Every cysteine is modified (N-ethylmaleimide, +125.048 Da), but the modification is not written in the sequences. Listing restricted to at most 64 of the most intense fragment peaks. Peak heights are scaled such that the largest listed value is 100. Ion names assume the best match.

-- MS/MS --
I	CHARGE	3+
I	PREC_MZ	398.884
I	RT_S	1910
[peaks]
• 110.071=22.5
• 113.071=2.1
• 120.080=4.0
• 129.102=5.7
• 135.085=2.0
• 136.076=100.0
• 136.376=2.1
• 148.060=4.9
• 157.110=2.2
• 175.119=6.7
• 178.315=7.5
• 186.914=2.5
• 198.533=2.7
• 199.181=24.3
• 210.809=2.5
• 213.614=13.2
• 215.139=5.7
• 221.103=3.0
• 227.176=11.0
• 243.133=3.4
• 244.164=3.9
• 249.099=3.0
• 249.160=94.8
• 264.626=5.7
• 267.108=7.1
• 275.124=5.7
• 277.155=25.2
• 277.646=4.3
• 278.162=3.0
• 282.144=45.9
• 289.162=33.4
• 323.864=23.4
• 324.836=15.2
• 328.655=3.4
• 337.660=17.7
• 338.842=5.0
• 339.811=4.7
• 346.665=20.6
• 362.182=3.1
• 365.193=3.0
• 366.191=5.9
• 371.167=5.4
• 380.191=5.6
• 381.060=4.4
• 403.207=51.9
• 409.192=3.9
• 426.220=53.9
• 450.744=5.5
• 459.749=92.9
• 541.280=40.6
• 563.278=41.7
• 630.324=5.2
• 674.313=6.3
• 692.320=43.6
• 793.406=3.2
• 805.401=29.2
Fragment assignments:
- 175.119: y1
- 289.162: y3
- 426.220: y4
- 213.614: y4++
- 563.278: y5
- 282.144: y5++
- 692.320: y6
- 346.665: y6++
- 805.401: y7
- 403.207: y7++
- 459.749: y8++
- 541.280: y9++
- 277.155: b2
- 157.110: y1-H2O
- 409.192: y4-NH3
- 674.313: y6-H2O
- 337.660: y6-H2O++
- 450.744: y8-H2O++
- 249.160: a2
- 199.181: internal LL-CO
- 215.139: internal LE-CO
- 227.176: internal LL
- 243.133: internal LE
- 249.099: internal EH-H2O
- 267.108: internal EH
- 275.124: internal HH
- 362.182: internal LEH-H2O
- 380.191: internal LEH
- 110.071: Imm-H
- 136.076: Imm-Y
Best hit: LYLLEHHGGR (prob. 0.99)
Modified residues: none
Elemental formula: C54H83N17O14
Intensity explained: 86%
Bond coverage: 8 of 9
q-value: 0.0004
Observed mass: 1193.630 Da

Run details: Species in the dataset: Yarrowia lipolytica and Rhodotorula toruloides. The protein sample was treated with trypsin for digestion. Peptide fragmentation: HCD.